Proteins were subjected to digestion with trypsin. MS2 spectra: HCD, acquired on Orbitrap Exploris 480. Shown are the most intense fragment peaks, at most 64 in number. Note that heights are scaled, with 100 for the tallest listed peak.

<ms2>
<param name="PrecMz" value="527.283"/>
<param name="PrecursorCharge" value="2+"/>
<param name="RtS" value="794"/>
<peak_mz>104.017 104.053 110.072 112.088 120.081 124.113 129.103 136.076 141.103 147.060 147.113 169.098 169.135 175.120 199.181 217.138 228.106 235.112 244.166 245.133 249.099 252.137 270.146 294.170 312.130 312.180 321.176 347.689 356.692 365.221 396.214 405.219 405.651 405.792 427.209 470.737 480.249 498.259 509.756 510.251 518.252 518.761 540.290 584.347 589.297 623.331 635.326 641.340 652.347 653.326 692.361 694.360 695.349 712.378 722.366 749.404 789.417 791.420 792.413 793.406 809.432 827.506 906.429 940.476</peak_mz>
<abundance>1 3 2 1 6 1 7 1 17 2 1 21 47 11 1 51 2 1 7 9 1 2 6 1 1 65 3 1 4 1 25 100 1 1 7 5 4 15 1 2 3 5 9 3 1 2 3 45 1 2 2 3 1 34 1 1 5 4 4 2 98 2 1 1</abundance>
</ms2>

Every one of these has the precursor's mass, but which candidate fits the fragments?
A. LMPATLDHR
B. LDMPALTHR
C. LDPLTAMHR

A: LMPATLDHR.

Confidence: very strong
Peak labels:
ion	m/z
y1	175.120
y2	312.180
y3	427.209
y4	540.290
y5	641.340
y5(2+)	321.176
y6	712.378
y6(2+)	356.692
y7	809.432
y7(2+)	405.219
y8	940.476
y8(2+)	470.737
b2	245.133
y2-H2O	294.170
y5-H2O	623.331
y6-NH3	695.349
y6-H2O(2+)	347.689
y7-H2O	791.420
y7-H2O(2+)	396.214
a2	217.138
int. PA-CO	141.103
int. PA	169.098
int. PAT-H2O	252.137
int. PAT	270.146
int. PATLD	498.259
M immonium	104.053
H immonium	110.072
R-NH3 immonium	112.088